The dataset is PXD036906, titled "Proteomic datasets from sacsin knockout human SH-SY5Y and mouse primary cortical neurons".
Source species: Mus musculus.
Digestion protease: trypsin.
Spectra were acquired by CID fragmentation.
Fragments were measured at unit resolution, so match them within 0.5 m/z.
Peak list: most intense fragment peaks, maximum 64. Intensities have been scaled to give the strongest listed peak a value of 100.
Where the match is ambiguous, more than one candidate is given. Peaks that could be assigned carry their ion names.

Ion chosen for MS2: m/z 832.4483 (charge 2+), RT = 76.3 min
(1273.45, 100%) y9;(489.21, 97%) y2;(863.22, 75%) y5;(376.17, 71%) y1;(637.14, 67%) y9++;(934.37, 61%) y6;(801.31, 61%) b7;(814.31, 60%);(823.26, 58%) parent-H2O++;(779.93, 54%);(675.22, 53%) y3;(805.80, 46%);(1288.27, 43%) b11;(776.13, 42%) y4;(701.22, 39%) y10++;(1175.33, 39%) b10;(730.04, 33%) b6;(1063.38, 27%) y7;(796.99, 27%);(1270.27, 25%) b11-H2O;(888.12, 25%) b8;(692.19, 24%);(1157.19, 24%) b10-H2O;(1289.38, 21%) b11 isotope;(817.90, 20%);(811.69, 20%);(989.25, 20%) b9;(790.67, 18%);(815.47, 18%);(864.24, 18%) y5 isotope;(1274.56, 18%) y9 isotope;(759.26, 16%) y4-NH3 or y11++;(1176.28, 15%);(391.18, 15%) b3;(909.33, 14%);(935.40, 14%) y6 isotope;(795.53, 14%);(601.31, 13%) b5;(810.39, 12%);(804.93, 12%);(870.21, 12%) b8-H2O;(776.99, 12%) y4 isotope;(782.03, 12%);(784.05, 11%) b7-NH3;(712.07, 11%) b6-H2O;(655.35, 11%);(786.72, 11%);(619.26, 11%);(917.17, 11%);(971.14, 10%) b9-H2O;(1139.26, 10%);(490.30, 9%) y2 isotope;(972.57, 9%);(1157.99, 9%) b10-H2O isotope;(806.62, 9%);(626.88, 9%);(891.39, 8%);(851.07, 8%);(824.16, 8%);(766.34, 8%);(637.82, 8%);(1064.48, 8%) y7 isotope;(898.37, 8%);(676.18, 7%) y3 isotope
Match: FDQPLEASTWLK[+229.1629], probability 99%
Modifications: a TMT 6/10/11-plex tag on K12
Mass error: +0.0 ppm
Matched intensity: 70%
Bonds covered: 9 of 11
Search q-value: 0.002
Source protein: Small ribosomal subunit protein mS29 (Dap3, Q9ER88)
Position in protein: 171-182
Precursor neutral mass: 1662.882 Da